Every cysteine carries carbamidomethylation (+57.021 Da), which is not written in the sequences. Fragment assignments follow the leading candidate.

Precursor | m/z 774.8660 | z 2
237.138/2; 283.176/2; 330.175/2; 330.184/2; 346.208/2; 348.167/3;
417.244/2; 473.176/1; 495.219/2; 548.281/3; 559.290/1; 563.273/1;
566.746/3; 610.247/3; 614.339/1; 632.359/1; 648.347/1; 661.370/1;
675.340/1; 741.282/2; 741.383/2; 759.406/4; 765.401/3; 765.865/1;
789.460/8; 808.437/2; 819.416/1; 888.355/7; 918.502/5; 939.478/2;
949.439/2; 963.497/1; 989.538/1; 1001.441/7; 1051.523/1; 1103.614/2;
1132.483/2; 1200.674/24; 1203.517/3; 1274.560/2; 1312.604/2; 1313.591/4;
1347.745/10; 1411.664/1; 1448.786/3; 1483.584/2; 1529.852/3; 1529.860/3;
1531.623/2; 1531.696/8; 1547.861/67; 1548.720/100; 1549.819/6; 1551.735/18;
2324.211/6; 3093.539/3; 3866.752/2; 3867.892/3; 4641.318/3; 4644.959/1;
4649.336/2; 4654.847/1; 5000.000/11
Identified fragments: [(1548.720, "p"), (888.355, "b7"), (1001.441, "b8"), (610.247, "b5"), (566.746, "b9++"), (1203.517, "b10"), (548.281, "y5"), (348.167, "b3-H2O"), (741.282, "b6"), (346.208, "y3"), (1312.604, "y11"), (808.437, "y7"), (1132.483, "b9"), (237.138, "b2"), (495.219, "b4"), (939.478, "y8"), (1274.560, "b11"), (417.244, "y4"), (661.370, "y6"), (1411.664, "y12"), (765.865, "p-H2O++")]
Likeliest peptide: HVEEDMFLMAAQK
Match confidence: highly likely
Elemental formula: C67H105N17O21S2 | Calculated monoisotopic mass: 1547.7112 Da | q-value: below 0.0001 | Protein: Malic enzyme (XAT740_LOCUS15810, A0A814KHK9) | Precursor neutral mass: 1547.717 Da | Residues whose order the peaks leave open: Q12-K13

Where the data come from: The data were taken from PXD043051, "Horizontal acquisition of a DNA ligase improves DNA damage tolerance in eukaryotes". The sample was taken from Adineta vaga. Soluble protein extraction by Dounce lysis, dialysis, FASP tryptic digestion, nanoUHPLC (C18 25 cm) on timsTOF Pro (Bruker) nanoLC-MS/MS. Experimental condition: material: whole animal soluble protein extract. Cleaved with trypsin. Recorded on timsTOF Pro.